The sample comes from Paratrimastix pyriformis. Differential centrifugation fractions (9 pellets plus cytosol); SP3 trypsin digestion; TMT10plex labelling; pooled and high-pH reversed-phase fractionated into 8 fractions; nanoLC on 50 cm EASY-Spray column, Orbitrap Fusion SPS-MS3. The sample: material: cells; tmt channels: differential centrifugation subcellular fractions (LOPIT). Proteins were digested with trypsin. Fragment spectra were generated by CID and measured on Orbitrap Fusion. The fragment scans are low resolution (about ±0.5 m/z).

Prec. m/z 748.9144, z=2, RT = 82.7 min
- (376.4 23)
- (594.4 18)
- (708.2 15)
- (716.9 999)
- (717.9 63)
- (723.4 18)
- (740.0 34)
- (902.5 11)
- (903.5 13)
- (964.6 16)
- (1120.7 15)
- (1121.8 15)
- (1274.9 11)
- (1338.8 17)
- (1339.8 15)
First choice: [TMT6plex]-M[Oxidation]GVQLSMEK[TMT6plex], highly likely, 90%
Elemental formula: C58[13C]8H115N13[15N]2O19S2; Monoisotopic mass: 1495.8144 Da; Error: -0.1 ppm; Matched intensity: 4%; Cleavages seen: 1 of 8; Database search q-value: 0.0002; Protein match: BOS complex subunit NCLN (PAPYR_1996, A0ABQ8UQJ0); Position in protein: 287-295; Observed mass: 1495.814 Da; Residues whose order the peaks leave open: M1-E8
Assigned peaks:
y(1)	376.4
precursor-18^2	740.0